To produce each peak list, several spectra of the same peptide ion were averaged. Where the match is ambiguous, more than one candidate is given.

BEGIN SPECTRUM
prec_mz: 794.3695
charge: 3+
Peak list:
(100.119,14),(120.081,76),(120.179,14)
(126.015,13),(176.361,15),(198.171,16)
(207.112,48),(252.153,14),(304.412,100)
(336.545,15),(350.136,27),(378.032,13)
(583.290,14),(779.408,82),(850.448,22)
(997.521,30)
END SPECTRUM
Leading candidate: SFDLNVANM[Oxidation]DNFFAPVFTMGK
Probability correct: 90%
Modified residues: oxidation on M9 | Theoretical neutral mass: 2380.0868 Da | Explained intensity: 58%
Fragment ions:
ion	m/z
y5	583.29
y7	779.41
y8	850.45
y9	997.52
b3	350.14
a2	207.11
imm F	120.08

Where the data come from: Sample organism: Escherichia coli. The spectra were recorded with HCD fragmentation.